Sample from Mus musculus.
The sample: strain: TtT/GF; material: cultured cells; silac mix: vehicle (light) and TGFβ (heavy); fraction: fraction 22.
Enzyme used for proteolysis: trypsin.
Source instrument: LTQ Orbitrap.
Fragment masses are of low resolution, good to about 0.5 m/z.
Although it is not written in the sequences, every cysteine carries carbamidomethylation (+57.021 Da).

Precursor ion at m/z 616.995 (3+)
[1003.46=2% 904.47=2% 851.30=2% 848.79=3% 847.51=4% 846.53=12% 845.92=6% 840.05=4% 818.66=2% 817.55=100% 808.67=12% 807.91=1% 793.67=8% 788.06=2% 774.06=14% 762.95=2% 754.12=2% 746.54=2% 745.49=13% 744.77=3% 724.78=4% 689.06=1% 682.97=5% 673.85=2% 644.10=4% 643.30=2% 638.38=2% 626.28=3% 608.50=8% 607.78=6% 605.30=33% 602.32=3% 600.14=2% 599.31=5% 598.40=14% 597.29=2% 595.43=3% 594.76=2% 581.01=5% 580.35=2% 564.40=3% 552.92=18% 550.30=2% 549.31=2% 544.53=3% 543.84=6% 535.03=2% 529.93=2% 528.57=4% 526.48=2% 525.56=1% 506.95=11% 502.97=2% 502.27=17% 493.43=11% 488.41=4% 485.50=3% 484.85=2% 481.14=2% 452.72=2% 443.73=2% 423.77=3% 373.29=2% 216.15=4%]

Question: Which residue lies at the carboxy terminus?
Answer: K, that is, lysine.

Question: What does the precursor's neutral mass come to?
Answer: 1847.963 Da; that is (m/z − 1.00728) times 3.

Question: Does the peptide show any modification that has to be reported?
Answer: Yes. Modification list: a heavy SILAC label on R5 and a heavy SILAC label on K17.

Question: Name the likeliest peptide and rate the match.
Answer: SQSVR(+6)PGADVTFICTAK(+6)
Reliability: 99%

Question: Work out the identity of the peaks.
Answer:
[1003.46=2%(b10+) 904.47=2%(unassigned) 851.30=2%(unassigned) 848.79=3%(unassigned) 847.51=4%(y7+ M+1) 846.53=12%(y7+) 845.92=6%(unassigned) 840.05=4%(unassigned) 818.66=2%(unassigned) 817.55=100%(y15++) 808.67=12%(y15-H2O++) 807.91=1%(unassigned) 793.67=8%(unassigned) 788.06=2%(unassigned) 774.06=14%(y14++) 762.95=2%(unassigned) 754.12=2%(unassigned) 746.54=2%(y6+ M+1) 745.49=13%(y6+) 744.77=3%(unassigned) 724.78=4%(unassigned) 689.06=1%(unassigned) 682.97=5%(b13++) 673.85=2%(unassigned) 644.10=4%(unassigned) 643.30=2%(unassigned) 638.38=2%(unassigned) 626.28=3%(unassigned) 608.50=8%(unassigned) 607.78=6%(unassigned) 605.30=33%(unassigned) 602.32=3%(unassigned) 600.14=2%(unassigned) 599.31=5%(y5+ M+1) 598.40=14%(y5+) 597.29=2%(unassigned) 595.43=3%(unassigned) 594.76=2%(unassigned) 581.01=5%(unassigned) 580.35=2%(unassigned) 564.40=3%(b5+) 552.92=18%(b11++) 550.30=2%(unassigned) 549.31=2%(unassigned) 544.53=3%(unassigned) 543.84=6%(unassigned) 535.03=2%(unassigned) 529.93=2%(unassigned) 528.57=4%(unassigned) 526.48=2%(unassigned) 525.56=1%(unassigned) 506.95=11%(unassigned) 502.97=2%(unassigned) 502.27=17%(b10++) 493.43=11%(b10-H2O++) 488.41=4%(unassigned) 485.50=3%(y4+) 484.85=2%(unassigned) 481.14=2%(unassigned) 452.72=2%(b9++) 443.73=2%(unassigned) 423.77=3%(y7++) 373.29=2%(unassigned) 216.15=4%(b2+)]

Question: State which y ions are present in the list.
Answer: y4, y5, y6, y7, y14 and y15.